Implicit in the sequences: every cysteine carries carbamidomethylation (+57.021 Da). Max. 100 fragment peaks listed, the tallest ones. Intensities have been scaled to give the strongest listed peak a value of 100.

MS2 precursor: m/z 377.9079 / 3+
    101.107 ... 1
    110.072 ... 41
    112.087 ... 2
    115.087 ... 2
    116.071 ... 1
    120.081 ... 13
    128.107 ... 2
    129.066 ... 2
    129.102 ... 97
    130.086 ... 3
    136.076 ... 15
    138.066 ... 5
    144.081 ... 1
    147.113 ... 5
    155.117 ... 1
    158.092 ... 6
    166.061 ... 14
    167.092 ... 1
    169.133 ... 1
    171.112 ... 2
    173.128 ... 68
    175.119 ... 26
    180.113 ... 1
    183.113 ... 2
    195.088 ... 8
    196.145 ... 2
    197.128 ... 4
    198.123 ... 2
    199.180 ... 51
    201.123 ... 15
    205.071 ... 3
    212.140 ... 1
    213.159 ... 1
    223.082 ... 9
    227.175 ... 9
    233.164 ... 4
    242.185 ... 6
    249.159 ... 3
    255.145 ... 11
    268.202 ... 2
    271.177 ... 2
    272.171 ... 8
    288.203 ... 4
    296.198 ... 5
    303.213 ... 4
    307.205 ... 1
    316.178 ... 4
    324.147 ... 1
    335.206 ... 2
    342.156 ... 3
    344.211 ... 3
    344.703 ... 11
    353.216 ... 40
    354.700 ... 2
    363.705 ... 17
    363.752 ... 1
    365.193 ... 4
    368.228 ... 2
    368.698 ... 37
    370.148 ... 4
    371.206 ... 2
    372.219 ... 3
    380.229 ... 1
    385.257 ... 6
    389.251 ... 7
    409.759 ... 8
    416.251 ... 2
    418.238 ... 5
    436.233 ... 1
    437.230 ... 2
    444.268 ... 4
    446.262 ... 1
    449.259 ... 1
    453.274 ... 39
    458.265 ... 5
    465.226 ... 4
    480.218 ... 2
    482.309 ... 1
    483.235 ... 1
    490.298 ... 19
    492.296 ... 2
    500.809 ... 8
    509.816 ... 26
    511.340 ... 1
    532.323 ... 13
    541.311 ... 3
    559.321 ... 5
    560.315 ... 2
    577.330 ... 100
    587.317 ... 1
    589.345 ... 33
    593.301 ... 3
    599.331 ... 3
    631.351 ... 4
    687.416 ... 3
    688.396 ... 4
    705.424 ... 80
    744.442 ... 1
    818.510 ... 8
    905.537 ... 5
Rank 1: ILSIKSTTLR (secure)
Elemental formula: C50H94N14O15 | Matched intensity: 56% | Cleavages seen: 9 of 9 | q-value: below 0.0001 | From protein: Sarcoplasmic/endoplasmic reticulum calcium ATPase 1 (Atp2a1, Q8R429) | Protein positions: 165-174 | Organism: Mus musculus | Neutral mass: 1130.702 Da
Annotated peaks: 577.330 (y5), 705.424 (y6), 173.128 (internal LS-CO), 199.180 (a2), 353.216 (y6++), 453.274 (y8++), 175.119 (y1), 509.816 (y9++), 490.298 (y4), 201.123 (internal LS), 344.703 (y6-NH3++), 227.175 (b2), 409.759 (y7++), 500.809 (y9-H2O++), 818.510 (y7), 389.251 (y3), 158.092 (y1-NH3), 242.185 (internal IK), 296.198 (b3-H2O), 559.321 (y5-H2O), 905.537 (y8), 688.396 (y6-NH3), 288.203 (y2), 444.268 (y8-H2O++), 344.211 (y6-H2O++), 687.416 (y6-H2O), 112.087 (Imm-R-NH3), 271.177 (y2-NH3), 416.251 (internal SIKS), 183.113 (internal LS-H2O), 101.107 (Imm-K)

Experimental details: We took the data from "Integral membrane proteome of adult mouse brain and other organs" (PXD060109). Sample organism: Mus musculus. Label-free quantitative proteomics of integral membrane fractions from brain and other organs of adult wild-type mice, used to compare the abundance of calcium transport systems (PMCA, NCX, SERCA) across tissues. There is one run per tissue. The sample: genotype: wild type; material: skeletal muscle; extract: integral membrane fraction (carbonate-extracted); time: adult. The protease used was trypsin.